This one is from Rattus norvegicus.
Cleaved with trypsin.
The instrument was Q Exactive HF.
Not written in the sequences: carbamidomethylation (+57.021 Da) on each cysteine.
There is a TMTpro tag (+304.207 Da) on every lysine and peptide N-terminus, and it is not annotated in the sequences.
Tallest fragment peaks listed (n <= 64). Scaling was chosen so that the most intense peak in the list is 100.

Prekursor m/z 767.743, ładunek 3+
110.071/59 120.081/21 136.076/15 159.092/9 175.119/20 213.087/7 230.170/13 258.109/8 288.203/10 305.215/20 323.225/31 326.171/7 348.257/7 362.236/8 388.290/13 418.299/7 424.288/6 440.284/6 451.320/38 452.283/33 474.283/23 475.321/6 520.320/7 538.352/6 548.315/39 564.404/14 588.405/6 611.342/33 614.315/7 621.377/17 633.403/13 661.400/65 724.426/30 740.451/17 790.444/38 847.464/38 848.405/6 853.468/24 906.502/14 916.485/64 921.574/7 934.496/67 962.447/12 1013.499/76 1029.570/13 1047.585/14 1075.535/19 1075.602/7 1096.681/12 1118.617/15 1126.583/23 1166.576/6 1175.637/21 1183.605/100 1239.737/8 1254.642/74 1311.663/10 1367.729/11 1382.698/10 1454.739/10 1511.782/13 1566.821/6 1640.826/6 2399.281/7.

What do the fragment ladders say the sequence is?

The precursor at m/z 767.743, charge 3+, has a neutral mass of 2300.207 Da.

Reading from the C-terminal end, the y series starts at water plus a proton (19.018):
y1 175.119: +156.101 = R
y2 288.203: +113.084 = L/I
y3 474.283: +186.080 = W
y4 611.342: +137.059 = H
y5 724.426: +113.084 = L/I
y6 853.468: +129.042 = E
y7 1013.499: +160.031 = C(+57.02)
y8 1126.583: +113.084 = L/I
y9 1183.605: +57.022 = G
y10 1254.642: +71.037 = A
y11 1367.729: +113.087 = L/I
y13 1511.782: +144.053 = possibly G + S (order not shown)
y14 1640.826: +129.044 = E
Beyond the last y ion, up to the whole peptide (MH+): 660.39 = unidentified residues

The b series goes from the N-terminus, and its starting value is a proton (1.007):
b1 362.236: +361.229 = G with the terminal +304.21
b2 548.315: +186.079 = W
b3 661.400: +113.085 = L/I
b4 790.444: +129.044 = E
b5 847.464: +57.020 = G
b6 934.496: +87.032 = S
b7 1047.585: +113.089 = L/I
b8 1118.617: +71.032 = A
b9 1175.637: +57.020 = G

So the match is GWLEGSLAGLCELHWLR, and its mass works out to 2300.206 Da. The steps do not tell L from I, so the letters chosen there are not shown by the ladders.

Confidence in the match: very high, 99%
Peaks accounted for: y1 = 175.119, y2 = 288.203, y3 = 474.283, y4 = 611.342, y5 = 724.426, y6 = 853.468, y7 = 1013.499, y8 = 1126.583, y9 = 1183.605, y10 = 1254.642, y11 = 1367.729, y13 = 1511.782, y14 = 1640.826, b1 = 362.236, b2 = 548.315, b3 = 661.400, b4 = 790.444, b5 = 847.464, b6 = 934.496, b7 = 1047.585, b8 = 1118.617, b9 = 1175.637, y9-NH3 = 1166.576, b6-H2O = 916.485, b7-H2O = 1029.570, a2 = 520.320, a3 = 633.403, a6 = 906.502, immonium H = 110.071, immonium W = 159.092, cleaved tag = 305.215